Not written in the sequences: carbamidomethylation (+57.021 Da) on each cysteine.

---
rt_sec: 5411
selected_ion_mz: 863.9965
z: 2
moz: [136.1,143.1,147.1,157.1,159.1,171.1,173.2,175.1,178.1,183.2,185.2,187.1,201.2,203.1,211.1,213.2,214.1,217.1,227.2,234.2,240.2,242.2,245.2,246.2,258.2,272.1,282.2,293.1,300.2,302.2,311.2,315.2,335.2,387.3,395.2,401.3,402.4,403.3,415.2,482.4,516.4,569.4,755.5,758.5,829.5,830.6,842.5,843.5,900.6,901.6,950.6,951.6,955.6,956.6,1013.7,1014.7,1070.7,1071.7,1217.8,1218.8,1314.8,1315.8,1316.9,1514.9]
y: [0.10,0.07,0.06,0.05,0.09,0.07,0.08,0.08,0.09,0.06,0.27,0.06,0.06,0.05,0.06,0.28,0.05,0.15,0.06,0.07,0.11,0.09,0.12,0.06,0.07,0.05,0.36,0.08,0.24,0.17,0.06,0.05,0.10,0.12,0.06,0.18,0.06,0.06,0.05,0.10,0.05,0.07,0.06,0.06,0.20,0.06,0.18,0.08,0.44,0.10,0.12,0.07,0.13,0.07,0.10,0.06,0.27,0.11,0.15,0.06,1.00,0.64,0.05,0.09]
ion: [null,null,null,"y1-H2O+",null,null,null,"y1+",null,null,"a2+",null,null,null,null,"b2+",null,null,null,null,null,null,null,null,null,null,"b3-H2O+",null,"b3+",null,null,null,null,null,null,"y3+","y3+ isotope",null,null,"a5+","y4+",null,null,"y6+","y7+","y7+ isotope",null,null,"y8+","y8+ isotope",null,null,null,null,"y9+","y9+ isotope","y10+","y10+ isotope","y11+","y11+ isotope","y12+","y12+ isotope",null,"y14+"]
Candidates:
  LVSLPFGIAANQDLIR - confident
PTMs: none
Calculated monoisotopic mass: 1725.9778 Da
Share of listed intensity explained: 61%
Backbone bonds with an ion: 12 of 15
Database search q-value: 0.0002
Observed mass: 1725.978 Da
Order not shown by the fragments: L1-V2, N11-Q12

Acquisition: enzyme=trypsin. Peptides were fragmented with HCD. Fragment tolerance: 0.5 m/z.